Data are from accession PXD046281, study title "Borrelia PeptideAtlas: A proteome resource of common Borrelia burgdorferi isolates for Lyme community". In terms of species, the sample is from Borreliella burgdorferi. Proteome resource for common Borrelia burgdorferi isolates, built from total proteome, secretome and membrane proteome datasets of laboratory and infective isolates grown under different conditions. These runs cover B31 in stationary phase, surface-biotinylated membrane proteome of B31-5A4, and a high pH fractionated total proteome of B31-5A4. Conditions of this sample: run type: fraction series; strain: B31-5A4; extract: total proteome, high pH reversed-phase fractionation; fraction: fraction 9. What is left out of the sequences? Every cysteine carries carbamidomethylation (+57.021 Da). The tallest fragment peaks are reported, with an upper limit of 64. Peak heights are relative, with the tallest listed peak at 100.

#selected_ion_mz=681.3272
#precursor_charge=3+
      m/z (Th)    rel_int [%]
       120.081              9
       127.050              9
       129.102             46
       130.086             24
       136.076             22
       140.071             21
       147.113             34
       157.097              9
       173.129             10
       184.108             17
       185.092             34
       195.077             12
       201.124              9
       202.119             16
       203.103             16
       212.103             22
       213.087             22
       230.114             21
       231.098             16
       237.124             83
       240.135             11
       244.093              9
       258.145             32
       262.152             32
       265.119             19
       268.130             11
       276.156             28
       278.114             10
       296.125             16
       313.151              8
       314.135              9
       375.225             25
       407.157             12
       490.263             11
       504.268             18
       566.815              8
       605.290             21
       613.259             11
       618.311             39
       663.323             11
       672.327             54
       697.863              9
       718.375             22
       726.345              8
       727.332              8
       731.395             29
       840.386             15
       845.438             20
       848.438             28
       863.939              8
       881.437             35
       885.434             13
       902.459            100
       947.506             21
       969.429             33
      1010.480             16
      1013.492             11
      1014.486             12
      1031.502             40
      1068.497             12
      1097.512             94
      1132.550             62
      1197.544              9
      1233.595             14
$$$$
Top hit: [+42.0106]-AINFIQT[+79.9663]TEGNLNEVEK (fairly confident, 85%); another sequence or form (doubtful, 15%)
Error: +9.4 ppm
Explained intensity: 41%
Bond coverage: 10 of 16
Fragment assignments: {"147.113": "y1", "276.156": "y2", "375.225": "y3", "504.268": "y4", "618.311": "y5", "731.395": "y6", "845.438": "y7", "902.459": "y8", "1031.502": "y9", "1132.550": "y10", "129.102": "y1-18", "130.086": "y1-17", "258.145": "y2-18", "885.434": "y8-17", "1013.492": "y9-18", "672.327": "y12-98^2", "120.081": "imm F", "1014.486": "y9-18+i"}